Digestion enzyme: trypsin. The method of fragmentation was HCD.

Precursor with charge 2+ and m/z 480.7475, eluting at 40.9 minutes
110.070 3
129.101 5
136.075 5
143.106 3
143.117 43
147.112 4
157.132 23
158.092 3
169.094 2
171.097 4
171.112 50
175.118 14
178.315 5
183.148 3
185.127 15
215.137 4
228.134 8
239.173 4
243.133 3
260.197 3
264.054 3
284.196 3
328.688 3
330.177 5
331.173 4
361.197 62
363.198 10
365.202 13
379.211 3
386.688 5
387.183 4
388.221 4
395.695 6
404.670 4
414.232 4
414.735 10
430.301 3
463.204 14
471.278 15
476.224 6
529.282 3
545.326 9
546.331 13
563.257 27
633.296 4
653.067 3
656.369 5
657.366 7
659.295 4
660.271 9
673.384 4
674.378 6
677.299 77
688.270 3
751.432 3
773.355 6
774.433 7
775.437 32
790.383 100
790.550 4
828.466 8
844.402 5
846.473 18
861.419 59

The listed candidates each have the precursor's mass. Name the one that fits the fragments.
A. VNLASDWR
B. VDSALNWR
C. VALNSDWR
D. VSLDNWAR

Result: C, VALNSDWR.

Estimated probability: 0.99
Fragment annotation:
790.383 y6
677.299 y5
361.197 y2
861.419 y7
171.112 b2
143.117 a2
563.257 y4
157.132 int AL-28
185.127 int AL
175.118 y1
660.271 y5-17
228.134 int LN
773.355 y6-17
476.224 y3
395.695 y6(2+)
386.688 y6-18(2+)
387.183 y6-17(2+)
659.295 y5-18
284.196 b3
158.092 y1-17